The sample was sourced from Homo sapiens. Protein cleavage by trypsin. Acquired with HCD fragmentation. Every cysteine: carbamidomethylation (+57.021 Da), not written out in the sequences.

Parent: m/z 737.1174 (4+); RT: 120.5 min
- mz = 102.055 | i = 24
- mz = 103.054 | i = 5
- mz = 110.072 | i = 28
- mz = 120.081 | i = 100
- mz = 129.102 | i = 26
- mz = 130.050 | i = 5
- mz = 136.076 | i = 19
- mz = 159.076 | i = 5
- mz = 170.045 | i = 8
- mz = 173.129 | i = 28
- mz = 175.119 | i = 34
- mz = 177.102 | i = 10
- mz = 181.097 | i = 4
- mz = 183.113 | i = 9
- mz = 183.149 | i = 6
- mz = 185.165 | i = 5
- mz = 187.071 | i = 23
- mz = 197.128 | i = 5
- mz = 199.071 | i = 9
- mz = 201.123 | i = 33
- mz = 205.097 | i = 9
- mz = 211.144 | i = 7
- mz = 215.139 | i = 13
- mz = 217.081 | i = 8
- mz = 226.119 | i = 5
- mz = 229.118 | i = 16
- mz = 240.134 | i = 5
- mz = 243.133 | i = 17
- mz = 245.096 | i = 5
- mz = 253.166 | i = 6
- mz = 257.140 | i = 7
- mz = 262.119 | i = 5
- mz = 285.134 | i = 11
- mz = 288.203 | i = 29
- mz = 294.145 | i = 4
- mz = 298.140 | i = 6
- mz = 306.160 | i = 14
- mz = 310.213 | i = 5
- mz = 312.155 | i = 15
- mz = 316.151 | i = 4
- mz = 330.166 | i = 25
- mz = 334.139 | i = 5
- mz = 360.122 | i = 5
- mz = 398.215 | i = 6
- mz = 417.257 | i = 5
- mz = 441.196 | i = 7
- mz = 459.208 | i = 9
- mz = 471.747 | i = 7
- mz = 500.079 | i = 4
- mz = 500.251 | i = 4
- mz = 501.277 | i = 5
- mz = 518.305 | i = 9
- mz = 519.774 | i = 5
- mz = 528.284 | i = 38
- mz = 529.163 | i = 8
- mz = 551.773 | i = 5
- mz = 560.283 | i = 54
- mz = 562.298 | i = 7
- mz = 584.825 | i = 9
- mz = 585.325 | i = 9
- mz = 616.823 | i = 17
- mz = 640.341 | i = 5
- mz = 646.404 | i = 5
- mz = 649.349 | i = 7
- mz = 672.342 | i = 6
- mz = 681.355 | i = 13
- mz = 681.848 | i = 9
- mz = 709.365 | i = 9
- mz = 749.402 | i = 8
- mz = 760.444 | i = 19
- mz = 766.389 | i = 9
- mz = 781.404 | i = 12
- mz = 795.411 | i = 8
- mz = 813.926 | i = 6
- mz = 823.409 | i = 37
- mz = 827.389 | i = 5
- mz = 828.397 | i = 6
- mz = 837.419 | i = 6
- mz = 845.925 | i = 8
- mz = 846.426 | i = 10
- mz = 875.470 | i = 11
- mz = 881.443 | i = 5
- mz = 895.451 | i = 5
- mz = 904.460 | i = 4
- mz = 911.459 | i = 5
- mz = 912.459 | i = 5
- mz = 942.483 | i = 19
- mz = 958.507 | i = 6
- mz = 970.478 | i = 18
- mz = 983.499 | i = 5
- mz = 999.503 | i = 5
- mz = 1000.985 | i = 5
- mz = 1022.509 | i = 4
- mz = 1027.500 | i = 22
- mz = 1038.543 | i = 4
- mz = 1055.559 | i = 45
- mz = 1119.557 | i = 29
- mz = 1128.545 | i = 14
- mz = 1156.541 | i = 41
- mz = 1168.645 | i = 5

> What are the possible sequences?
IREYFGGFGEVESIELPM[Oxidation]DNKTNKR - very strong

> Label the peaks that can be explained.
175.12	y1 +R
417.26	y3 +NK
518.31	y4 +T
646.40	y5 +K
760.44	y6 +N
875.47	y7 +D
1022.51	y8 +M[Oxidation]
1119.56	y9 +P
560.28	y9 2+
616.82	y10 2+ +L
781.40	y13 2+ +SIE
845.93	y14 2+ +E
562.30	b4
709.37	b5 +F
766.39	b6 +G
823.41	b7 +G
970.48	b8 +F
1027.50	b9 +G
1156.54	b10 +E
501.28	y4-NH3
958.51	y8-CH4SO
1055.56	y9-CH4SO
528.28	y9-CH4SO 2+
551.77	y9-NH3 2+
1168.65	y10-CH4SO
584.83	y10-CH4SO 2+
672.34	y11-H2O 2+
749.40	y13-CH4SO 2+
813.93	y14-CH4SO 2+
837.42	y14-NH3 2+
253.17	b2-NH3
795.41	a7
942.48	a8
999.50	a9
1128.55	a10
159.08	internal GE-CO
173.13	internal SI-CO
177.10	internal FG-CO
183.11	internal SI-H2O
183.15	internal LP-CO
187.07	internal GE
199.07	internal ES-H2O
201.12	internal SI
205.10	internal FG
211.14	internal LP
215.14	internal IE-CO
217.08	internal ES
229.12	internal EV
243.13	internal IE
245.10	internal PM[Oxidation]
262.12	internal FGG
298.14	internal VES-H2O
312.16	internal ESI-H2O
316.15	internal VES
330.17	internal ESI
334.14	internal FGE
360.12	internal PM[Oxidation]D
459.21	internal ESIE
102.06	immonium E
120.08	immonium F
136.08	immonium Y
585.33	y10-CH4SO 2+ 13C
846.43	y14 2+ 13C

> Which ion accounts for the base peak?
Identity of m/z 120.081: immonium F - the immonium ion of phenylalanine.

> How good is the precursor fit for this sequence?
Calculated m/z 737.1170 implies an error of +0.5 ppm.

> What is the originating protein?
Heterogeneous nuclear ribonucleoprotein D0 (HNRNPD, Q14103), residues 198 to 222.

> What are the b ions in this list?
b4, b5, b6, b7, b8, b9 and b10.